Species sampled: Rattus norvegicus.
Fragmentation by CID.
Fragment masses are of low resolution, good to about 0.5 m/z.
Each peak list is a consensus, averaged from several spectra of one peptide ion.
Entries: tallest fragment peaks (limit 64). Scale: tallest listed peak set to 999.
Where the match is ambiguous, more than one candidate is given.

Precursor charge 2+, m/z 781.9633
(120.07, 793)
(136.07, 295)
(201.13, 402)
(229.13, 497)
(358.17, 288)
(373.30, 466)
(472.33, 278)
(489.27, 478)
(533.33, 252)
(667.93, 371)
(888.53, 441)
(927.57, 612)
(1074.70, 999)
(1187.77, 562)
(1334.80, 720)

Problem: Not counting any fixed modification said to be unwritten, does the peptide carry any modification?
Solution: No, none.

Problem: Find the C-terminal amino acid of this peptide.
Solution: Residue: lysine (K).

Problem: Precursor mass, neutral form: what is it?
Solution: Neutral mass: 1561.912 Da; formula: (m/z − 1.00728) × 2.

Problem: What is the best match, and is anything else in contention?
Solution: EVFLFNDLLVILK
Confidence: confident, 99%
Other possibilities: none

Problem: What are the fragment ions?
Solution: y(3) at 373.30, y(4) at 472.33, y(8) at 927.57, y(9) at 1074.70, y(10) at 1187.77, y(11) at 1334.80, y(11)(2+) at 667.93, b(2) at 229.13, b(4) at 489.27, b(3)-18 at 358.17, a(2) at 201.13, imm(F) at 120.07

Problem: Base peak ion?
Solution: What appears at m/z 1074.70 is y(9), namely the last 9 residues (FNDLLVILK), charge 1+.

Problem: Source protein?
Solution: IQ motif and SEC7 domain-containing protein 3 (Iqsec3, Q76M68), residues 896 to 908.